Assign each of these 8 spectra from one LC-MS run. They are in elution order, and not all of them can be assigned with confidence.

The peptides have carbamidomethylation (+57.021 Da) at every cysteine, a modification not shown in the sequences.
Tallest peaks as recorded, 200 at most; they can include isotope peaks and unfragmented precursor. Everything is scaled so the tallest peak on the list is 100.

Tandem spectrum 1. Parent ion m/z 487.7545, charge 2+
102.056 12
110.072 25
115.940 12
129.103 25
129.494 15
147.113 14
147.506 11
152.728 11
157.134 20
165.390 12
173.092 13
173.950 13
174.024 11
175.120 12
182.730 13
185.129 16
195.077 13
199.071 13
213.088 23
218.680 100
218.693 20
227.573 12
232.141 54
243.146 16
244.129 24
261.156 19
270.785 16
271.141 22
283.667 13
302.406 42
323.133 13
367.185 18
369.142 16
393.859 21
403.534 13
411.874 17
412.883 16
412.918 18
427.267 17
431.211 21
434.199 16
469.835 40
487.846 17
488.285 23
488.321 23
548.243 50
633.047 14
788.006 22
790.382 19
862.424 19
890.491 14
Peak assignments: {"232.141": "y2", "548.243": "y5", "431.211": "y7^2", "157.134": "a2", "790.382": "y6", "427.267": "b3", "434.199": "y4", "185.129": "b2", "175.120": "y1"}
Hits:
1. IAK[+114.0429]NSDGR | good
Modifications: a diglycine remnant of ubiquitin on K3; Calculated monoisotopic mass: 973.4941 Da; Protein's organism: Homo sapiens

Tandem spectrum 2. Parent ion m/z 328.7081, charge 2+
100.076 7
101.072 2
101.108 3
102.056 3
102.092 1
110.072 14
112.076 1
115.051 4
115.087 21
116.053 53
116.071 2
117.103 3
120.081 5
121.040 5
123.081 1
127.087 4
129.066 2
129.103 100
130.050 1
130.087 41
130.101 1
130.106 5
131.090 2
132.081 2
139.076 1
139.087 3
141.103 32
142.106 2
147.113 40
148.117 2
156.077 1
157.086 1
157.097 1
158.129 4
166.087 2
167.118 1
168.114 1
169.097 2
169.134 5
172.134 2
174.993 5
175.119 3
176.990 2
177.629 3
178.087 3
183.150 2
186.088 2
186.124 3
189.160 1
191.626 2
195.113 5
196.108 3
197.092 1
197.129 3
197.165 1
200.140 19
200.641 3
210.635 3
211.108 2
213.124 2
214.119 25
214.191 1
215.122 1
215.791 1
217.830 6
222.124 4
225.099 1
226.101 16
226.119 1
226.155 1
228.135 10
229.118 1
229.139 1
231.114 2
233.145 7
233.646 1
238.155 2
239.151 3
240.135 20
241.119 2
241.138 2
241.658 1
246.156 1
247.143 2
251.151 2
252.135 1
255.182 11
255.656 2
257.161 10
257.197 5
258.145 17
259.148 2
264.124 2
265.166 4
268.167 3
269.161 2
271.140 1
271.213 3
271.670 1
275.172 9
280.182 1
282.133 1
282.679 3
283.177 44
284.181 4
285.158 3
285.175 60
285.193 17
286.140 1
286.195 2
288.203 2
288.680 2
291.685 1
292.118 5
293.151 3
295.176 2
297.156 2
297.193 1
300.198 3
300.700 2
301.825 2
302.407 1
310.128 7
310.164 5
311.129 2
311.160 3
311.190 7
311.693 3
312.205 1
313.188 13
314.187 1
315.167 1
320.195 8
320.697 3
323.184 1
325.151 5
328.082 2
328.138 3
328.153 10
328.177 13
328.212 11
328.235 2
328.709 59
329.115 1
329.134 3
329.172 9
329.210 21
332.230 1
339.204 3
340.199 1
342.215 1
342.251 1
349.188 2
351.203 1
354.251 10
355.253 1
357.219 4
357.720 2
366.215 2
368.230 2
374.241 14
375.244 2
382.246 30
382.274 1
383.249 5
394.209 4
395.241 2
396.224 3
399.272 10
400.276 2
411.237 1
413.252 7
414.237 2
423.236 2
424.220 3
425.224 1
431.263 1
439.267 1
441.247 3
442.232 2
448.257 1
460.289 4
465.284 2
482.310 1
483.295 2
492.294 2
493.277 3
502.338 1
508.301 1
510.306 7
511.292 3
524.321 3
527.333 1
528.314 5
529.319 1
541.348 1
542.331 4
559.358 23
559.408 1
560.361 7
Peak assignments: no assignments
Hits: no confident match

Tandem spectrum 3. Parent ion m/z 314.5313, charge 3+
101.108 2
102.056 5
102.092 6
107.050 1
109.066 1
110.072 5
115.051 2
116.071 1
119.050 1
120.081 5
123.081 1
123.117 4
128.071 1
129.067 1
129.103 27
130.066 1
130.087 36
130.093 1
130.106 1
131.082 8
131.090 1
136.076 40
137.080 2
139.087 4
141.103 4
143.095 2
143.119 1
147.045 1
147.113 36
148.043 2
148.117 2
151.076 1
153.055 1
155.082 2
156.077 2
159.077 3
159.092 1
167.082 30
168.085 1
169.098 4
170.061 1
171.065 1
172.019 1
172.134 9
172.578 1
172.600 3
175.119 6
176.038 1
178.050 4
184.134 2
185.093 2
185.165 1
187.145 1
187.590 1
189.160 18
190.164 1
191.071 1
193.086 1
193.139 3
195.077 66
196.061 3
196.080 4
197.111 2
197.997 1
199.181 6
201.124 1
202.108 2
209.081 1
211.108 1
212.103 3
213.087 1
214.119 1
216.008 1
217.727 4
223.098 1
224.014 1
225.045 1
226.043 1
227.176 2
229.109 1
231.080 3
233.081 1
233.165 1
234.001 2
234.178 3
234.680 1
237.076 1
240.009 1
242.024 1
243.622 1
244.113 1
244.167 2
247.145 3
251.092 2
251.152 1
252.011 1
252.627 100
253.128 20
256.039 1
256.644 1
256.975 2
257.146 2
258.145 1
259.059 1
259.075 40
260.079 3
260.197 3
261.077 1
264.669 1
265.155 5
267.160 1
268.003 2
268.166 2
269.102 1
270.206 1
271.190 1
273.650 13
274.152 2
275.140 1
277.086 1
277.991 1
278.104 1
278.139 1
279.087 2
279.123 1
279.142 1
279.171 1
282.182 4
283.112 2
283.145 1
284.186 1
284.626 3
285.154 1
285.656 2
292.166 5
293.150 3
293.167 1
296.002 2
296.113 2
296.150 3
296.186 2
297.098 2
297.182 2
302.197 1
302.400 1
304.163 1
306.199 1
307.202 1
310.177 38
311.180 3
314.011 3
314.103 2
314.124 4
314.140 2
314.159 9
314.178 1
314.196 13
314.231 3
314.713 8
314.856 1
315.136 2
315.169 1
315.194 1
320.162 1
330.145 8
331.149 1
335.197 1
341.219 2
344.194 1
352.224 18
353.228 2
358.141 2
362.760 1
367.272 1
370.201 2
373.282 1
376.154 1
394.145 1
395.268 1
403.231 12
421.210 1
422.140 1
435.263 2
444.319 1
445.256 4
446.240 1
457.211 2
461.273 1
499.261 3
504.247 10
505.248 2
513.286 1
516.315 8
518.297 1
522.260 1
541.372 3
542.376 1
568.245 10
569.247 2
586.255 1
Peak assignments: {"130.087": "y1-NH3", "147.113": "y1", "129.103": "y1-H2O", "131.082": "a2", "159.077": "b2", "260.197": "y2", "541.372": "y5", "101.108": "K immonium", "148.117": "y1+i", "271.190": "y5^2", "444.319": "y4", "285.154": "b5^2", "373.282": "y3", "187.145": "y3^2", "542.376": "y5+i"}
Hits:
1. SAK[+114.0429]PALLK | tentative

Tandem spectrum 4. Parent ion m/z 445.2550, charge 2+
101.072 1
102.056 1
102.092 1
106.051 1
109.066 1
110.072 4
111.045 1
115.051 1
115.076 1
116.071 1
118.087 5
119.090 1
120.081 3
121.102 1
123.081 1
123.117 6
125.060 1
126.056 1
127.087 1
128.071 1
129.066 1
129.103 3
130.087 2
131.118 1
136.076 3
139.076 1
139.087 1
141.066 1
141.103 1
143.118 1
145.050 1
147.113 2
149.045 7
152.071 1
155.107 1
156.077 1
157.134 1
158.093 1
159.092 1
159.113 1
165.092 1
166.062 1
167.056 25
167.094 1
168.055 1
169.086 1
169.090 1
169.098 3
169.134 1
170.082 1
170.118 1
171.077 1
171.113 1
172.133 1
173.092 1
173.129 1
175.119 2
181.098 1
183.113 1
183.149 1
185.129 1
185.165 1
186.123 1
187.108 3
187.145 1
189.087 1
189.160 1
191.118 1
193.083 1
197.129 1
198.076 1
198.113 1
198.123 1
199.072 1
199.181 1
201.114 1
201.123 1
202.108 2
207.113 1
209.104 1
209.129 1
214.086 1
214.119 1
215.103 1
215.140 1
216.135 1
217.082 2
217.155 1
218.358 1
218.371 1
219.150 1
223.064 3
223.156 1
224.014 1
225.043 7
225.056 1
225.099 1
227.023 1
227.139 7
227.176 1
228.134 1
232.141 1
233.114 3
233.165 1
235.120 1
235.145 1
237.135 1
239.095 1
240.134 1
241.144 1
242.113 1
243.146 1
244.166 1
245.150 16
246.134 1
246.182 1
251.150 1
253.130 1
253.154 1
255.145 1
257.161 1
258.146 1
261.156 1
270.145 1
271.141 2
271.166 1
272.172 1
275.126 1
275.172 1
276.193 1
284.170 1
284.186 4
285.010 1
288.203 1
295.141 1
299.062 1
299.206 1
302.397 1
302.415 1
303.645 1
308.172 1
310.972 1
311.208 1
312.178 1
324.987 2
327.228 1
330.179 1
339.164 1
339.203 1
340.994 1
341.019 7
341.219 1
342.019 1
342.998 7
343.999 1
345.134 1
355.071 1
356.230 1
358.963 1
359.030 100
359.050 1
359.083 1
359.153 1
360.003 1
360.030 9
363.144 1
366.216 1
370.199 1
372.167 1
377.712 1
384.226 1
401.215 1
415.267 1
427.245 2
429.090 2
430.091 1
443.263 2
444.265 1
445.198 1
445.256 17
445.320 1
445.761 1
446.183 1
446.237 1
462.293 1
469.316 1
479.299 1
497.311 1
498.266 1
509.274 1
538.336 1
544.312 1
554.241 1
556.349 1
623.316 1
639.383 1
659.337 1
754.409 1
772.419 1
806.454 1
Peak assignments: {"445.256": "precursor^2", "118.087": "y1", "233.114": "y2", "443.263": "b3", "330.179": "b2", "556.349": "b4", "215.103": "y2-H2O", "754.409": "b6-H2O", "444.265": "b3+i", "415.267": "a3", "772.419": "b6", "119.090": "y1+i", "639.383": "b5-H2O", "377.712": "b6-H2O^2", "538.336": "b4-H2O", "445.761": "precursor^2+i"}
Hits:
1. SK[+114.0429]LLTDV | tentative

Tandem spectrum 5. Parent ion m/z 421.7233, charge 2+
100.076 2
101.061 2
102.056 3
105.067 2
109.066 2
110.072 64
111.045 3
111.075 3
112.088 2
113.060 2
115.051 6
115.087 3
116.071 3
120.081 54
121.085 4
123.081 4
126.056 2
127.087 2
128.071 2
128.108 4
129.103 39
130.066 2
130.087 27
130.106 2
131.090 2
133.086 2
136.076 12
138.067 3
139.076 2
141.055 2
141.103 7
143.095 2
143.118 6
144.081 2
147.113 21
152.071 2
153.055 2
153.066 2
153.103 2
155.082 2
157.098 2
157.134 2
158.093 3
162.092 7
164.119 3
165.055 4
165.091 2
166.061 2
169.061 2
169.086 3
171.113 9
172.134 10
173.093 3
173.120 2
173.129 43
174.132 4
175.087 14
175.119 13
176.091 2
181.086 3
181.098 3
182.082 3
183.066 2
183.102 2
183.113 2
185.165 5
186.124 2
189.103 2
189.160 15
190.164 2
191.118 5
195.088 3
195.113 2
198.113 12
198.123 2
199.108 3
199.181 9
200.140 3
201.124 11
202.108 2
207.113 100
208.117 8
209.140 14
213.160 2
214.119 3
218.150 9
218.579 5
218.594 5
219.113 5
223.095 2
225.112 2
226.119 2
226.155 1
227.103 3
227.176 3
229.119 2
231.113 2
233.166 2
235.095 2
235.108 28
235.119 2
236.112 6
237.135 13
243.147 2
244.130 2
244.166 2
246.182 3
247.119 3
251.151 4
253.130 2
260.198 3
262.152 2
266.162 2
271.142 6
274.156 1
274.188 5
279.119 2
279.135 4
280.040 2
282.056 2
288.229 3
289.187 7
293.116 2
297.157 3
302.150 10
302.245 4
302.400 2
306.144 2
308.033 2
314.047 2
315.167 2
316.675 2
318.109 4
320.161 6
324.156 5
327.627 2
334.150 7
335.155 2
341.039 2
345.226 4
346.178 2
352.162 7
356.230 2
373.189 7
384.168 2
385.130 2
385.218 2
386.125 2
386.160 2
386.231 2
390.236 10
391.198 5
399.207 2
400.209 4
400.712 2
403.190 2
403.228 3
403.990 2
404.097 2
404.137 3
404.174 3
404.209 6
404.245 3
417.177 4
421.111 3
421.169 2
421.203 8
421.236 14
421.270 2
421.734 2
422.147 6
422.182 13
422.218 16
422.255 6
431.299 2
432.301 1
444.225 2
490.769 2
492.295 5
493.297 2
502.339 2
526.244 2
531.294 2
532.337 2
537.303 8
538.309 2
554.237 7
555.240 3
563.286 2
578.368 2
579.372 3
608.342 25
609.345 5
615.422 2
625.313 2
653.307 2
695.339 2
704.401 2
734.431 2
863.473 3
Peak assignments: {"207.113": "a2", "120.081": "F immonium", "129.103": "y1-H2O", "235.108": "b2", "130.087": "y1-NH3", "608.342": "y6", "147.113": "y1", "201.124": "y2-NH3", "302.150": "int. AFT-H2O", "390.236": "y4", "218.150": "y2", "208.117": "a2+i", "537.303": "y5", "289.187": "y3", "320.161": "int. AFT", "236.112": "b2+i", "609.345": "y6+i", "391.198": "int. AFTA", "121.085": "F immonium+i", "200.140": "y2-H2O", "538.309": "y5+i", "244.130": "int. TAA", "130.106": "y1-H2O+i", "306.144": "b3", "131.090": "y1-NH3+i", "226.119": "int. TAA-H2O"}
Hits:
1. SFAFTAAK | good
Modifications: none; Calculated monoisotopic mass: 841.4334 Da; Protein's organism: Homo sapiens

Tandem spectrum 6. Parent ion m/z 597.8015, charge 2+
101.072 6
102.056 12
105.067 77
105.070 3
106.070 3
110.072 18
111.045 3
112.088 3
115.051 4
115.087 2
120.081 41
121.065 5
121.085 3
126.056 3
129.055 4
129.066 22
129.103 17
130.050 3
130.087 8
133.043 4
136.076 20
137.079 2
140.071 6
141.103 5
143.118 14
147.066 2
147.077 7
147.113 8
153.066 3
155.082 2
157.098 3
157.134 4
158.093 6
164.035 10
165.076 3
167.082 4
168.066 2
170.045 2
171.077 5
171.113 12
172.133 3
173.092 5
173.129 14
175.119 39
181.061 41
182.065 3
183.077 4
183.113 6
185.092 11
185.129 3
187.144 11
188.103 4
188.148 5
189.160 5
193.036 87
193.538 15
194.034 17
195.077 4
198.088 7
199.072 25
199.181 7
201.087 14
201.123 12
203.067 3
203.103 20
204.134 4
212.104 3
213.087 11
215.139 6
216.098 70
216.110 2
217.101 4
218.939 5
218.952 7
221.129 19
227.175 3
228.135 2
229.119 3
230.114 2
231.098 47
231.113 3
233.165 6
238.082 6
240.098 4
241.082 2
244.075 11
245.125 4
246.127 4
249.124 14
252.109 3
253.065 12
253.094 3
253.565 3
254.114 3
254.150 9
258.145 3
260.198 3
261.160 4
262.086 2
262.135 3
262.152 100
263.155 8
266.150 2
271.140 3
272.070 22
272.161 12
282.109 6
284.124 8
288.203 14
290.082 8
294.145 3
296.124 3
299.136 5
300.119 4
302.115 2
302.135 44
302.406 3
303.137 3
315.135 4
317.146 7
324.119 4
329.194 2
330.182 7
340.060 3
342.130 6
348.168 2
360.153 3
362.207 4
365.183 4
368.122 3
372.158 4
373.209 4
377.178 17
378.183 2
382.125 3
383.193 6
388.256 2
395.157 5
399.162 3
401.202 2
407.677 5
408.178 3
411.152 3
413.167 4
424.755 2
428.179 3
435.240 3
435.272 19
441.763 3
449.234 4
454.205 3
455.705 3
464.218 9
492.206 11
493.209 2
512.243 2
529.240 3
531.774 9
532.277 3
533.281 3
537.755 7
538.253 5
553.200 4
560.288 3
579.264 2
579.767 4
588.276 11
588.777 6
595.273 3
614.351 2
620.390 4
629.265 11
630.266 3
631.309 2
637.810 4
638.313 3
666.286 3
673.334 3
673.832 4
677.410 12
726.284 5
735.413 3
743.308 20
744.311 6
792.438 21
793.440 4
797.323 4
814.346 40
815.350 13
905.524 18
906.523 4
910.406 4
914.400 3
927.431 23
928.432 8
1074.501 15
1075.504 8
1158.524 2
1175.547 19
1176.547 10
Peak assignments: {"120.081": "F immonium", "175.119": "y1", "272.070": "b2-H2O", "792.438": "y5", "743.308": "b5-NH3", "435.272": "y3", "905.524": "y6", "288.203": "y2", "677.410": "y4", "102.056": "a1", "290.082": "b2", "158.093": "y1-NH3", "744.311": "b5-NH3+i", "372.158": "b5-NH3^2", "906.523": "y6+i", "133.043": "C(cam) immonium", "793.440": "y5+i", "112.088": "R-NH3 immonium", "454.205": "b6^2", "121.085": "F immonium+i", "262.086": "a2"}
Hits:
1. ECLDK[+114.0429]FLR | good
Modifications: a diglycine remnant of ubiquitin on K5; Calculated monoisotopic mass: 1193.5863 Da; Protein's organism: Homo sapiens
Probable second peptide in the scan: SQTEAVTFLANHDDSR, charge 3, m/z 597.62; its peaks: b2 216.098, y2 262.152, b3 317.146, y3 377.178, y4 492.206, y5 629.265, y7 814.346, y8 927.431, y9 1074.501, y10 1175.547

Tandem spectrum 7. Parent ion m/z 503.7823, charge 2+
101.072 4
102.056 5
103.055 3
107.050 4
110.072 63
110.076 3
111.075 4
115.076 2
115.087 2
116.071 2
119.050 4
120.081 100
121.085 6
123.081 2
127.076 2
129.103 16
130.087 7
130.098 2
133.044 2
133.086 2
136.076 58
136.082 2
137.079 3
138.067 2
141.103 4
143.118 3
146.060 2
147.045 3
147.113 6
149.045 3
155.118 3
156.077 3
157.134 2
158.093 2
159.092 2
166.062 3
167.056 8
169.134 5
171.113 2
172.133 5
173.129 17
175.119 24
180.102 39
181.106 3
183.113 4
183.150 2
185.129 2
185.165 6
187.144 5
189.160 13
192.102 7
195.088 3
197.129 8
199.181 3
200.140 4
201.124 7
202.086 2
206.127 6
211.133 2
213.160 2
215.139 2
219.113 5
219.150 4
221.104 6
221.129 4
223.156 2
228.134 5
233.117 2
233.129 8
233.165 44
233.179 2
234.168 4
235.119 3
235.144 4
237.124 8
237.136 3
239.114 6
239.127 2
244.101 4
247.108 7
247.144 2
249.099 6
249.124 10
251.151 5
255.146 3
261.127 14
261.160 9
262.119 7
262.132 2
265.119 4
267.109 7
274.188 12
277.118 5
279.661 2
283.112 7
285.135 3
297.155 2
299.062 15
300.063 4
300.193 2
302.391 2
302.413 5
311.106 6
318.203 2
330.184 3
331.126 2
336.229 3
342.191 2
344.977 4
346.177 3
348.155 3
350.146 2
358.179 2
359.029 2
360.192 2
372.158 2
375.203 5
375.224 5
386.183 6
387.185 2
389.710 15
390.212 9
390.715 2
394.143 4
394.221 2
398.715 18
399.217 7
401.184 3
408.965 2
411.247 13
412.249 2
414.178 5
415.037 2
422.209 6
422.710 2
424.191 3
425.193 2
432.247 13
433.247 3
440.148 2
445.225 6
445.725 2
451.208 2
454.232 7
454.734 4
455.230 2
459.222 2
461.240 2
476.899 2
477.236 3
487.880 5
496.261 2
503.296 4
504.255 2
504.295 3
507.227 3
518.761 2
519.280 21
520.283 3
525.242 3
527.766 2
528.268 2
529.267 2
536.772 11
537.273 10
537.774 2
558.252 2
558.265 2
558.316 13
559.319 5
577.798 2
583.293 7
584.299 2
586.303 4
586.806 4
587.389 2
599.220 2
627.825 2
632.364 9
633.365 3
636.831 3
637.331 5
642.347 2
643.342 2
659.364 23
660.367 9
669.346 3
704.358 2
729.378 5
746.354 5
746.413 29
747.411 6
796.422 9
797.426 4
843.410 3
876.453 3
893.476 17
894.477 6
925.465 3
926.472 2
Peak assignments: no assignments
Hits: none found

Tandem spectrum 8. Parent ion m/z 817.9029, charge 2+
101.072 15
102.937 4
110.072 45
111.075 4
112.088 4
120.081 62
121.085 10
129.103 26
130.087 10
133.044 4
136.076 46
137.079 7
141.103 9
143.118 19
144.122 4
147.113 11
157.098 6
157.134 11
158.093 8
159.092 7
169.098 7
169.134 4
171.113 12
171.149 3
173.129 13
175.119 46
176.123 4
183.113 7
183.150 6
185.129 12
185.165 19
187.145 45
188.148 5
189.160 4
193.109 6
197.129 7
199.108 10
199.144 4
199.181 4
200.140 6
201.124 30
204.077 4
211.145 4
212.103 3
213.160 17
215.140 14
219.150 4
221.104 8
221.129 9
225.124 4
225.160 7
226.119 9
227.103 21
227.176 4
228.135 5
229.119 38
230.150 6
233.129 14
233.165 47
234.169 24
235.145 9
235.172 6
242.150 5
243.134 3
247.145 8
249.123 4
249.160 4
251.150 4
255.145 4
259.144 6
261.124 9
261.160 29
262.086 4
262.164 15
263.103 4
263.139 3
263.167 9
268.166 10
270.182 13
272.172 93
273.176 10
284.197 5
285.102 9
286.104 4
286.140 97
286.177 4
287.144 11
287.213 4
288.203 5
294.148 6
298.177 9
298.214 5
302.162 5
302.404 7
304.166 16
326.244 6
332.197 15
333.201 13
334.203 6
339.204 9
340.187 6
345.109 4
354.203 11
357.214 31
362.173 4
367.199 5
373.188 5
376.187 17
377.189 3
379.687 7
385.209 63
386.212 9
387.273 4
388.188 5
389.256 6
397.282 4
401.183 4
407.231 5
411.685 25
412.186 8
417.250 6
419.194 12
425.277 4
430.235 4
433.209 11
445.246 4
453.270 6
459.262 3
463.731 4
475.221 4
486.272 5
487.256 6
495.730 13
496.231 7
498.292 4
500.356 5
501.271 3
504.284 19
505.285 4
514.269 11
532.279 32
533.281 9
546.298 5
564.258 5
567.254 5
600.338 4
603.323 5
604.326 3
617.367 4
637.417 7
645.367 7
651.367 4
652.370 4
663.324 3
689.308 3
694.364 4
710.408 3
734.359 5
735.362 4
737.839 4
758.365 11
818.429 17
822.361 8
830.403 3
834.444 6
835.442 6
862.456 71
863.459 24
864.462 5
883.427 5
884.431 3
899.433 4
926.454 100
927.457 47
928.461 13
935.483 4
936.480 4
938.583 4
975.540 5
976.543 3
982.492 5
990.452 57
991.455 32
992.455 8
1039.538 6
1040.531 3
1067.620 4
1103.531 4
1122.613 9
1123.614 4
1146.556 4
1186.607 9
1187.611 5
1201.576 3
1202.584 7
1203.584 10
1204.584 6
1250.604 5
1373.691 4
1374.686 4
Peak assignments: {"926.454": "y9-CH4SO", "286.140": "b3", "385.209": "b4", "120.081": "F immonium", "990.452": "y9", "927.457": "y9-CH4SO+i", "175.119": "y1", "229.119": "b2", "991.455": "y9+i", "532.279": "b5", "357.214": "a4", "201.124": "a2", "411.685": "y7^2", "504.284": "a5", "304.166": "int. GVF", "101.072": "Q immonium", "928.461": "y9-CH4SO+2i", "270.182": "int. LGV", "495.730": "y9^2", "758.365": "y7-CH4SO", "287.144": "b3+i", "514.269": "b5-H2O", "121.085": "F immonium+i", "386.212": "b4+i", "533.281": "b5+i", "1186.607": "y11-CH4SO", "992.455": "y9+2i", "412.186": "y7^2+i", "822.361": "y7", "158.093": "y1-NH3", "496.231": "y9^2+i", "379.687": "y7-CH4SO^2", "645.367": "b6", "1039.538": "b10-H2O", "417.250": "int. LGVF", "1187.611": "y11-CH4SO+i", "367.199": "b4-H2O", "1250.604": "y11", "617.367": "a6", "176.123": "y1+i", "505.285": "a5+i", "1103.531": "y10", "463.731": "y9-CH4SO^2", "112.088": "R-NH3 immonium"}
Hits:
1. DLGVFIPAPM[+15.9949]AQGM[+15.9949]R | tentative

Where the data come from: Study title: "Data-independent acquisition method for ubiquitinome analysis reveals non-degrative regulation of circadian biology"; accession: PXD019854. Material from Homo sapiens was analysed. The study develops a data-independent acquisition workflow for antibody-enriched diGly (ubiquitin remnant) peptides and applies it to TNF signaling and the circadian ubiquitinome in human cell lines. Proteins were proteolysed with trypsin. Tandem mass spectra were obtained on Q Exactive by means of HCD fragmentation.